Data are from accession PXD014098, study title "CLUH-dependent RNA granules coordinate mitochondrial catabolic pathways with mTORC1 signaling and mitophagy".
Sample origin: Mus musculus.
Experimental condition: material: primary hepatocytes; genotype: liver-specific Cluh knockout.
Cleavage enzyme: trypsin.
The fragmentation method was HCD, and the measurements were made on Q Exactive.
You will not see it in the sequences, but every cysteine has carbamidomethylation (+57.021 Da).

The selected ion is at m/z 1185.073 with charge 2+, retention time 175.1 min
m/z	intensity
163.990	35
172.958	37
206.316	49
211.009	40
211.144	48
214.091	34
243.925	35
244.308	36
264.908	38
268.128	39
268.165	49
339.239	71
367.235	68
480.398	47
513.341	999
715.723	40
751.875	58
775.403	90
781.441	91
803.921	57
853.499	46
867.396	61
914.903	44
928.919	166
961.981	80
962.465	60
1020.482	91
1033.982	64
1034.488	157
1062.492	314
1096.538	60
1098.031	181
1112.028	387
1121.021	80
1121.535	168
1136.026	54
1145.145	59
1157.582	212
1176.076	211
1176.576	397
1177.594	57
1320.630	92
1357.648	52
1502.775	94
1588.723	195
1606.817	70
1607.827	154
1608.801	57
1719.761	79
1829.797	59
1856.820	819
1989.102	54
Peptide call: FGIEAFSDCLRYEMHPLGVK, probable
Elemental formula: C107H161N27O30S2
Explained intensity: 65%
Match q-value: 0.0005
Source protein: D-beta-hydroxybutyrate dehydrogenase, mitochondrial (Bdh1, Q80XN0)
Taxon: Mus musculus
Identified fragments: 211.14: PL internal, 268.17: PLG internal, 367.24: PLGV internal, 513.34: y5, 781.44: y7, 867.40: b8, 928.92: b15(2+), 961.98: y16(2+), 1033.98: b17(2+), 1034.49: b17(2+) isotope, 1062.49: b18(2+), 1112.03: b19(2+), 1176.08: precursor-H2O(2+), 1176.58: precursor-NH3(2+), 1502.78: y12, 1588.72: b13, 1719.76: b14, 1856.82: b15